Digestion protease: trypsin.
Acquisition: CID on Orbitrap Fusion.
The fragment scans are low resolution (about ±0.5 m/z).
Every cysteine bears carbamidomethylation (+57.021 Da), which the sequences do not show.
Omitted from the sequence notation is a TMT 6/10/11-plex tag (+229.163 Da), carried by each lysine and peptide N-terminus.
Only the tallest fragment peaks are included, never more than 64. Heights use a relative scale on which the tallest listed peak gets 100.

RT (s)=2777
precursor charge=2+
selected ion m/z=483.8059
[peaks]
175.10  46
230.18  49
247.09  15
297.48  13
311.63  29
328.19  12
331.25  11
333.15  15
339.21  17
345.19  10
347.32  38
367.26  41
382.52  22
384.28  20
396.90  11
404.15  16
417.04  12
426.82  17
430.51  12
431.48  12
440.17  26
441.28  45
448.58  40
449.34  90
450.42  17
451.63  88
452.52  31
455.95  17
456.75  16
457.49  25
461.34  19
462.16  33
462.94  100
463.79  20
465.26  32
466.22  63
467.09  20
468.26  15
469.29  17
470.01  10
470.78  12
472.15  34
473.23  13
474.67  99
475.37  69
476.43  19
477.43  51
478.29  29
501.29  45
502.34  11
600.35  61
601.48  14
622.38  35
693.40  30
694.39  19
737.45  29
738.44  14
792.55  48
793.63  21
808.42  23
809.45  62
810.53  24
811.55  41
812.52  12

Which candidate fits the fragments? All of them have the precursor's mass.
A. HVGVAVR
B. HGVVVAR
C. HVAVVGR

A. Matched fragment ions of the b and y series: 12 for A, 8 for B and 9 for C.

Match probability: 0.90
Annotated peaks: 175.10 is y1 | 328.19 is y3-17 | 339.21 is a1 | 345.19 is y3 | 347.32 is b5^2 | 367.26 is b1 | 466.22 is b2 | 467.09 is b2 M+1 | 474.67 is prec-18^2 | 501.29 is y5 | 502.34 is y5 M+1 | 600.35 is y6 | 601.48 is y6 M+1 | 622.38 is b4 | 693.40 is b5 | 792.55 is b6 | 793.63 is b6 M+1